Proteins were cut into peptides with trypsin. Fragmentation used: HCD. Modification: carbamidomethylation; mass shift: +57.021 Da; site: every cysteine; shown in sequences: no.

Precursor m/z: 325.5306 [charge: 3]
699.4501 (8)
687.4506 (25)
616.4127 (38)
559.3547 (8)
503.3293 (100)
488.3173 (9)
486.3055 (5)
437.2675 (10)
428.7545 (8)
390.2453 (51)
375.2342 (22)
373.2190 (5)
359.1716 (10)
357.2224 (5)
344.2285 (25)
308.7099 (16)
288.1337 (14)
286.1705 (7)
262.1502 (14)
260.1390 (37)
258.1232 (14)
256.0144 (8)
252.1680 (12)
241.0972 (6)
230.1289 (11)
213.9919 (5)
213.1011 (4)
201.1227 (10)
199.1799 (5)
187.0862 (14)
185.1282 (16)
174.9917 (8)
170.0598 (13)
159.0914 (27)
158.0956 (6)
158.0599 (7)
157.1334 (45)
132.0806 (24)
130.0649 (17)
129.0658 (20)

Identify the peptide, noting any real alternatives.
- TWALLSRK | firm, 99%

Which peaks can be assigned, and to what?
157.13 = internal AL-28; 159.09 = W immonium; 185.13 = internal AL; 201.12 = internal LS; 230.13 = internal WA-28; 252.17 = y4^2; 258.12 = internal WA; 260.14 = a2; 288.13 = b2; 308.71 = y5^2; 344.23 = y6^2; 357.22 = internal LSR; 359.17 = b3; 373.22 = y3-17; 390.25 = y3; 428.75 = y7-17^2; 437.27 = y7^2; 486.31 = y4-17; 503.33 = y4; 616.41 = y5; 687.45 = y6

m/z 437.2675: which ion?
The ion y7^2 accounts for m/z 437.2675: the last 7 residues (WALLSRK), charge 2+.

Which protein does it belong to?
Ras-specific guanine nucleotide-releasing factor RalGPS2 (RALGPS2, Q86X27), residues 158 to 165.